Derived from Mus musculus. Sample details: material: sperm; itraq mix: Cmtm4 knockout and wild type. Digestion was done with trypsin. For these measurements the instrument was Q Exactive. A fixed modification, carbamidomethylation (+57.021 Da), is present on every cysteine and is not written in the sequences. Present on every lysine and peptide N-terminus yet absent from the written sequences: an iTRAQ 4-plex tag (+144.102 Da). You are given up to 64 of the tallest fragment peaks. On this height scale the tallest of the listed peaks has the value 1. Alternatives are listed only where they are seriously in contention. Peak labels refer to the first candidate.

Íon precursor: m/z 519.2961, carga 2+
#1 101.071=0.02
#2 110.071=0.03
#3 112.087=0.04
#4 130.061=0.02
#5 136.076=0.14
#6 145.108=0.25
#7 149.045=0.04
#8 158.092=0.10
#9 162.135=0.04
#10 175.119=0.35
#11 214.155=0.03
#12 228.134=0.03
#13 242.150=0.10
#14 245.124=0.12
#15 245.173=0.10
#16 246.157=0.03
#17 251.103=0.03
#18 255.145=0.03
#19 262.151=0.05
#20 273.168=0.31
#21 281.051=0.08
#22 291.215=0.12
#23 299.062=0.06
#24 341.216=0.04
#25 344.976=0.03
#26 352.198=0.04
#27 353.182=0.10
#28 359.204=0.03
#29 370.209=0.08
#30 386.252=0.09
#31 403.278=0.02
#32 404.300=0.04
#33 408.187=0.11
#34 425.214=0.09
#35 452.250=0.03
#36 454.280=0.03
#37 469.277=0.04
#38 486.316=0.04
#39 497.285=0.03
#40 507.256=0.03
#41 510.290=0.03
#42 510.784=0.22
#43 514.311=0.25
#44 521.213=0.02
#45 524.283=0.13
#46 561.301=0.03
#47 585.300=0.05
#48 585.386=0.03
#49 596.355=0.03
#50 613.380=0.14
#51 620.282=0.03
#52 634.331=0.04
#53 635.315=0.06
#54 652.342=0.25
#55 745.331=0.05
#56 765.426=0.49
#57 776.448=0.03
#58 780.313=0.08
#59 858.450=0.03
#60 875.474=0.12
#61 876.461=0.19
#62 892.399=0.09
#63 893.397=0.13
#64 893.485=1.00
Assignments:
m/z 175.119: y1
m/z 262.151: y2
m/z 425.214: y3
m/z 524.283: y4
m/z 652.342: y5
m/z 765.426: y6
m/z 273.168: b1
m/z 386.252: b2
m/z 514.311: b3
m/z 613.380: b4
m/z 776.448: b5
m/z 158.092: y1-NH3
m/z 245.124: y2-NH3
m/z 408.187: y3-NH3
m/z 507.256: y4-NH3
m/z 634.331: y5-H2O
m/z 635.315: y5-NH3
m/z 497.285: b3-NH3
m/z 596.355: b4-NH3
m/z 245.173: a1
m/z 486.316: a3
m/z 585.386: a4
m/z 510.290: parent-H2O++
m/z 510.784: parent-NH3++
m/z 214.155: IQ-CO internal
m/z 228.134: QV internal
m/z 242.150: IQ internal
m/z 251.103: YS internal
m/z 341.216: IQV internal
m/z 101.071: imm(Q)
m/z 112.087: imm(R-NH3)
m/z 136.076: imm(Y)
m/z 145.108: intact tag
Proposed peptides:
1. QIQVYSR, near certain
PTMs: only the fixed ones
Chemical formula: C43[13C]3H76N13[15N]O13
Monoisotopic mass: 1036.5787 Da
Error: -1.0 ppm
Matched intensity: 58%
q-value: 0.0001
Protein: Beta-2-microglobulin (B2m, P01887)
Position in protein: 26-32
Precursor neutral mass: 1036.578 Da
Order not fixed by the main ion series: none